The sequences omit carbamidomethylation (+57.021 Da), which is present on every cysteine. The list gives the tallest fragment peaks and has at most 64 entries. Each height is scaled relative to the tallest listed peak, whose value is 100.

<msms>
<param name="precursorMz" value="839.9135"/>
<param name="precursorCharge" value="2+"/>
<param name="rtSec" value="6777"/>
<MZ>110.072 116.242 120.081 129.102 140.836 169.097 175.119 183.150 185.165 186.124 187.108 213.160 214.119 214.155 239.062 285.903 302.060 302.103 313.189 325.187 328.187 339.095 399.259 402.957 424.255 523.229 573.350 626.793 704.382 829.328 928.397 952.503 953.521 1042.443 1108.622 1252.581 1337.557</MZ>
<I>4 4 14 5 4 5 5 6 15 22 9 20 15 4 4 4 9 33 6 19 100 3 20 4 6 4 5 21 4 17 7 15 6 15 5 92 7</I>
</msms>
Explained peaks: 120.081 F immonium, 175.119 y1+, 185.165 a2+, 186.124 int NV-CO, 213.160 b2+, 214.119 int NV, 325.187 int PLN, 328.187 b3+, 424.255 int VPLN, 523.229 y3-NH3+, 626.793 y9++, 829.328 y5+, 928.397 y6+, 1042.443 y7+, 1252.581 y9+
ID: VLDVPLNVCEW(+31.99)FR
Conf.: good
Molecular formula: C76H115N19O22S
Precursor mass error: -3.6 ppm
Intensity explained: 69%
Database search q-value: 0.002

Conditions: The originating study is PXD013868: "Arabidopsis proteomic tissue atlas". The origin of the sample is Arabidopsis thaliana. Atlas of the proteome and phosphoproteome of 30 tissues of Arabidopsis thaliana Col-0, with protein complex profiling by size-exclusion chromatography in leaf, flower and root, and a seed protein chase experiment with cycloheximide or MG132 over 8 to 24 h. Each sample was deeply fractionated offline, so runs are fractions of samples. Recorded for this sample: strain: Columbia-0; genotype: wild type. Enzymatic digestion was performed using trypsin. Instrument used: Q Exactive HF. Fragmentation used: HCD.